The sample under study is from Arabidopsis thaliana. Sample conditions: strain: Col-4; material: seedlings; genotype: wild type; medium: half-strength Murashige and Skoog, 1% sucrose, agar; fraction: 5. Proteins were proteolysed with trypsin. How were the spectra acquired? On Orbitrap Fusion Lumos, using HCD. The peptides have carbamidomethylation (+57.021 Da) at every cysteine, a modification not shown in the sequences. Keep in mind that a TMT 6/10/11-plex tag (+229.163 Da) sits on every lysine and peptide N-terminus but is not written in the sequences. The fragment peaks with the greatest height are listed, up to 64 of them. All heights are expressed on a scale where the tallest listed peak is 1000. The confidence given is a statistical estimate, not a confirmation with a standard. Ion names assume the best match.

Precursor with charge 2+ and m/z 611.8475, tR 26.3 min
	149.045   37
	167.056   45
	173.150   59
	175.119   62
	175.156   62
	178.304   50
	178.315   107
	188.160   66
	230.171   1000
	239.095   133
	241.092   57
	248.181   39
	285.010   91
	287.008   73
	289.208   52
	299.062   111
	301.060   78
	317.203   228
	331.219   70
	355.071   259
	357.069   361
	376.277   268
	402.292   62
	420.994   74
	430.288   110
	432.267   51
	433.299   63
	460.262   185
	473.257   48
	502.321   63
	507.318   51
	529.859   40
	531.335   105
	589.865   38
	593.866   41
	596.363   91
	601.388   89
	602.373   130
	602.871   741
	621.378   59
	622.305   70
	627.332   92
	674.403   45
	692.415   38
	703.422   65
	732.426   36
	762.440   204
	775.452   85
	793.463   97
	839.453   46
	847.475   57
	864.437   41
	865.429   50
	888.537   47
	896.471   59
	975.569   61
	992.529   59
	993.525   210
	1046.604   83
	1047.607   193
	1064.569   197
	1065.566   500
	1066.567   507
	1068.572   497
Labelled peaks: 230.171 (whole tag), 376.277 (y1), 627.332 (b5), 596.363 (y3), 433.299 (y2), 896.471 (y7), 839.453 (y6)
Matches:
1. PGGGEYGK, probability 80%
Neutral mass: 1221.680 Da